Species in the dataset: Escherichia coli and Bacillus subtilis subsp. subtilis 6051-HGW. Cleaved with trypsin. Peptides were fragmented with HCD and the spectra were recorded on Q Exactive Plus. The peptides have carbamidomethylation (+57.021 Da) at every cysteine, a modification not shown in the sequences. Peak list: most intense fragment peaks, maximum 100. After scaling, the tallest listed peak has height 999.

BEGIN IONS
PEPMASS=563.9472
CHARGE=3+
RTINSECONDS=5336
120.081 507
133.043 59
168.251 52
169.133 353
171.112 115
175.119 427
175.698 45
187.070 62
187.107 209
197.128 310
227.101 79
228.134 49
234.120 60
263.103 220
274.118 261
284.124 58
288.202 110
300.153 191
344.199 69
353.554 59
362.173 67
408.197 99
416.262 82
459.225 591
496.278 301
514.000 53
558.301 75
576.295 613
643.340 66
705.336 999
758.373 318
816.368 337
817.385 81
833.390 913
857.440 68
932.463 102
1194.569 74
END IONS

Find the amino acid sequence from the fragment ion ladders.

From precursor m/z 563.9472 and charge 3+, the neutral mass comes to 1688.820 Da.

Here is the y series, read from the C-terminus and starting from water plus a proton (19.018):
y1 175.119: +156.101 = R
y2 288.202: +113.083 = L/I
y3 416.262: +128.060 = Q
y4 576.295: +160.033 = C(+57.02)
y5 705.336: +129.041 = E
y6 833.390: +128.054 = Q
y7 932.463: +99.073 = V
y9 1194.569: +262.106 = a gap consistent with D + F
Last y ion to MH+: 495.26 = a gap that this step does not resolve

b-ion series, N-terminus onward, starting at 1.007 (a proton):
b2 171.112: +170.105 = a gap consistent with A + V, or G + L/I
b3 300.153: +129.041 = E
b5 496.278: +196.125 = a gap consistent with P + V
b6 643.340: +147.062 = F
b7 758.373: +115.033 = D
b8 857.440: +99.067 = V

Together the steps give {170.105}E{196.125}FDVQECQLR, with each open stretch written as its mass. L = Leu or Ile.

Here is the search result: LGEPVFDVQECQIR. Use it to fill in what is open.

- LG: calculated 170.106, observed 170.105
- PV: calculated 196.121, observed 196.125
The whole peptide comes to 1688.819 Da, against 1688.820 measured.

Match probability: 0.99
Ions assigned:
175.119  y1 +R
288.202  y2 +I
416.262  y3 +Q
576.295  y4 +C
705.336  y5 +E
833.390  y6 +Q
932.463  y7 +V
1194.569  y9 +FD
171.112  b2 +LG
300.153  b3 +E
496.278  b5 +PV
643.340  b6 +F
758.373  b7 +D
857.440  b8 +V
816.368  y6-NH3
408.197  y6-H2O 2+
169.133  PV-CO internal
187.070  GE internal
197.128  PV internal
227.101  EP internal
228.134  VQ internal
263.103  FD internal
284.124  GEP internal
344.199  PVF internal
362.173  VFD internal
459.225  PVFD internal
120.081  Imm-F
133.043  Imm-C(cam)